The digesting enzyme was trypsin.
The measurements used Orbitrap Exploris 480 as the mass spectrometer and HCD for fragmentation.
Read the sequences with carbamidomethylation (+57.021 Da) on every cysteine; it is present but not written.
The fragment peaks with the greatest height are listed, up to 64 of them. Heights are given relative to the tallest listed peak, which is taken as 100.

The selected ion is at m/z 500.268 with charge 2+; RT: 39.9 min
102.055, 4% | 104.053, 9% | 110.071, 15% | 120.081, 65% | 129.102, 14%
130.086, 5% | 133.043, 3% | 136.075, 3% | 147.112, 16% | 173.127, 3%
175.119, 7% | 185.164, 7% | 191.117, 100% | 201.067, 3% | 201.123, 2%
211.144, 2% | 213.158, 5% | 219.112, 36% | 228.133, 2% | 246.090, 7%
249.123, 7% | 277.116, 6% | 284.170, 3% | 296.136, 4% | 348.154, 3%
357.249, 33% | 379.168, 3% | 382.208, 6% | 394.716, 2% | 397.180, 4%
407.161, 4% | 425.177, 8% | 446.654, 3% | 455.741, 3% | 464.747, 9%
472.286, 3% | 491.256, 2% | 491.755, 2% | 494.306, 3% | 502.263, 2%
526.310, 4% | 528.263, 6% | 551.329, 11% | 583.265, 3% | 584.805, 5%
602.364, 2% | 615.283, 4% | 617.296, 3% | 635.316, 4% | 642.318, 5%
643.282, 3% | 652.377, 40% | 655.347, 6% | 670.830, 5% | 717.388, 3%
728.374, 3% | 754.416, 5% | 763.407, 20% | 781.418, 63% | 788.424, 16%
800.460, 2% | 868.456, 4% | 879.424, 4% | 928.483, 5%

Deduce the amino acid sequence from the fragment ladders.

Taking the precursor at m/z 500.268 with its charge of 2+, we get a neutral mass of 998.521 Da.

y series, C-terminal end first, starting from the mass of water plus a proton (19.018):
y1 147.112: +128.094 = K
y3 357.249: +210.137 = a mass that would fit L/I + P
y4 494.306: +137.057 = H
y5 551.329: +57.023 = G
y6 652.377: +101.048 = T
y7 781.418: +129.041 = E
y8 928.483: +147.065 = F
MH+ - last y ion: 71.05 = A

The b series is read from the N-terminus and starts from a proton (1.007):
b2 219.112: +218.105 = a mass that would fit A + F
b3 348.154: +129.042 = E
b(n) 643.282: +295.128 = an unassigned stretch
Interval from the last b ion to the full peptide (MH+ less H2O): 338.24 = an unassigned stretch

So far the sequence reads AFETGH<gap 210.137>K, with masses in place of the unread parts.

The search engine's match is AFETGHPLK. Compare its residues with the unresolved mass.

- PL: calculated 210.137, observed 210.137
Calculated mass 998.519 Da; observed 998.521 Da.

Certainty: secure
Fragment annotation: E immonium (102.055), H immonium (110.071), F immonium (120.081), y_1-H2O (129.102), y_1-NH3 (130.086), y_1 (147.112), a_2 (191.117), internal-PL (211.144), b_2 (219.112), internal-FE-CO (249.123), internal-FE (277.116), internal-TGH (296.136), b_3 (348.154), y_3 (357.249), y_7-H2O++ (382.208), internal-ETGH (425.177), y_8-H2O++ (455.741), y_8++ (464.747), precursor-H2O++ (491.256), precursor-NH3++ (491.755), y_4 (494.306), y_5 (551.329), a_6 (615.283), b_6 (643.282), y_6 (652.377), y_7-H2O (763.407), y_7 (781.418), y_8 (928.483)
Another precursor seems to contribute: MNVEHTLR (2+, m/z 500.26): y_1 (175.119), b_2 (246.090), y_4 (526.310), y_5 (655.347), y_6 (754.416), y_7 (868.456)